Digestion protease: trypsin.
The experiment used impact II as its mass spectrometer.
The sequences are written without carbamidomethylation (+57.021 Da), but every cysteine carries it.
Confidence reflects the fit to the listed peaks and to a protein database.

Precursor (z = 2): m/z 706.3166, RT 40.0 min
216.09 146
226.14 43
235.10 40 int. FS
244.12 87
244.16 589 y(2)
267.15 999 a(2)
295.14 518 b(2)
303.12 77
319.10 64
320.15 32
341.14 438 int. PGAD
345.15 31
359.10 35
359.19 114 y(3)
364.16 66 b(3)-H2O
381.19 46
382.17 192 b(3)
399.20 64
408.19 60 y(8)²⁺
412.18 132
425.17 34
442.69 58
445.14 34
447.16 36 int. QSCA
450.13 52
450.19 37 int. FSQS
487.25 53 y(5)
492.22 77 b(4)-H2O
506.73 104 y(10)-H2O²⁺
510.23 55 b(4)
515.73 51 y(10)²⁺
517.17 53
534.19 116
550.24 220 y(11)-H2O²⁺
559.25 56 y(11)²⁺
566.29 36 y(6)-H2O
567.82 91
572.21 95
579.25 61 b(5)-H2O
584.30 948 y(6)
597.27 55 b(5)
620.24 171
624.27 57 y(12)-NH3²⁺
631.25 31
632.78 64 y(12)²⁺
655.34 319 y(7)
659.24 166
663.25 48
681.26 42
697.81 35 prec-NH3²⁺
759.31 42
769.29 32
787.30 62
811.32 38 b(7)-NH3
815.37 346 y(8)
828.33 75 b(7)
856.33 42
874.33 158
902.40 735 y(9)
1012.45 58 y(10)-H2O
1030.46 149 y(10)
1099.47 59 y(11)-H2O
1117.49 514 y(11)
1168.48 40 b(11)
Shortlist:
1. FFSQSCAPGADPK	0.99
Modifications: only the fixed ones
Elemental formula: C62H90N16O20S
Calculated monoisotopic mass: 1410.6238 Da
Share of listed intensity explained: 78%
Bond coverage: 10 of 12
Observed mass: 1410.619 Da
Peptide ends: one end was not made by the enzyme
Order not fixed by the main ion series: G9-A10, P12-K13